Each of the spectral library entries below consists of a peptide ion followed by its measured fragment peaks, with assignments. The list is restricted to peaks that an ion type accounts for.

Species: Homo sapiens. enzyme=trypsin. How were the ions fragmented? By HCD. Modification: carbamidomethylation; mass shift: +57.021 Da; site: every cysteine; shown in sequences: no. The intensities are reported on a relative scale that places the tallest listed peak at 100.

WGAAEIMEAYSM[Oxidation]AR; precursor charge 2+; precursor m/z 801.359
Mz=159.092 abundance=53 ann=immonium W
Mz=175.119 abundance=18 ann=y1
Mz=244.108 abundance=75 ann=b2
Mz=272.123 abundance=12 ann=int(AAE)
Mz=315.145 abundance=66 ann=b3
Mz=386.184 abundance=14 ann=b4
Mz=480.226 abundance=16 ann=y4
Mz=515.223 abundance=25 ann=b5
Mz=643.275 abundance=35 ann=y5
Mz=650.324 abundance=16 ann=y6-CH4SO
Mz=714.323 abundance=23 ann=y6
Mz=779.365 abundance=27 ann=y7-CH4SO
Mz=792.352 abundance=60 ann=prec-H2O^2
Mz=843.368 abundance=27 ann=y7
Mz=974.408 abundance=100 ann=y8
Mz=1087.496 abundance=62 ann=y9
Mz=1152.535 abundance=27 ann=y10-CH4SO
Mz=1216.529 abundance=60 ann=y10
How sure: very strong

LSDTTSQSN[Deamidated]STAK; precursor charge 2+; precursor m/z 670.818
Mz=129.103 abundance=18 ann=y1-H2O
Mz=130.087 abundance=12 ann=y1-NH3
Mz=147.114 abundance=20 ann=y1
Mz=171.078 abundance=12 ann=int(TS-H2O)
Mz=173.130 abundance=56 ann=a2
Mz=183.115 abundance=11 ann=b2-H2O
Mz=189.089 abundance=16 ann=int(TS)
Mz=199.073 abundance=13 ann=int(DT-H2O)
Mz=201.125 abundance=37 ann=b2
Mz=203.068 abundance=13 ann=int(SD)
Mz=216.100 abundance=11 ann=int(SQ)
Mz=217.083 abundance=19 ann=int(DT)
Mz=218.152 abundance=18 ann=y2
Mz=286.105 abundance=21 ann=int(SDT-H2O)
Mz=298.142 abundance=25 ann=b3-H2O
Mz=304.116 abundance=18 ann=int(SDT)
Mz=316.153 abundance=17 ann=b3
Mz=319.201 abundance=13 ann=y3
Mz=399.191 abundance=9 ann=b4-H2O
Mz=406.233 abundance=37 ann=y4
Mz=417.201 abundance=12 ann=b4
Mz=500.240 abundance=10 ann=b5-H2O
Mz=521.261 abundance=19 ann=y5
Mz=561.754 abundance=7 ann=y11-H2O^2
Mz=608.293 abundance=51 ann=y6
Mz=719.327 abundance=13 ann=y7-NH3
Mz=736.352 abundance=30 ann=y7
Mz=805.373 abundance=10 ann=y8-H2O
Mz=823.386 abundance=100 ann=y8
Mz=906.420 abundance=10 ann=y9-H2O
Mz=924.435 abundance=71 ann=y9
Mz=1025.484 abundance=33 ann=y10
Mz=1122.497 abundance=9 ann=y11-H2O
Mz=1140.511 abundance=50 ann=y11
Mz=1209.524 abundance=9 ann=y12-H2O
Mz=1227.544 abundance=45 ann=y12
How sure: very strong

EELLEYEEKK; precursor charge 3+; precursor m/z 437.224
Mz=102.055 abundance=54 ann=a1
Mz=129.103 abundance=88 ann=y1-H2O
Mz=130.087 abundance=48 ann=y1-NH3
Mz=136.076 abundance=75 ann=immonium Y
Mz=147.113 abundance=74 ann=y1
Mz=199.181 abundance=60 ann=int(LL-CO)
Mz=215.139 abundance=60 ann=int(EL-CO)
Mz=227.176 abundance=27 ann=int(LL)
Mz=231.098 abundance=22 ann=a2
Mz=241.082 abundance=54 ann=b2-H2O
Mz=243.135 abundance=29 ann=int(EL)
Mz=258.145 abundance=26 ann=y4-H2O^2
Mz=259.094 abundance=18 ann=b2
Mz=265.119 abundance=22 ann=int(EY-CO)
Mz=275.104 abundance=8 ann=int(EY-H2O)
Mz=275.208 abundance=42 ann=y2
Mz=293.113 abundance=16 ann=int(EY)
Mz=348.682 abundance=24 ann=y5^2
Mz=354.167 abundance=18 ann=b3-H2O
Mz=386.240 abundance=16 ann=y3-H2O
Mz=404.198 abundance=100 ann=y6-H2O^2
Mz=404.251 abundance=21 ann=y3
Mz=413.203 abundance=18 ann=y6^2
Mz=469.746 abundance=59 ann=y7^2
Mz=533.292 abundance=23 ann=y4
Mz=696.359 abundance=78 ann=y5
Mz=807.387 abundance=22 ann=y6-H2O
Mz=825.398 abundance=75 ann=y6
Mz=938.489 abundance=8 ann=y7
How sure: very strong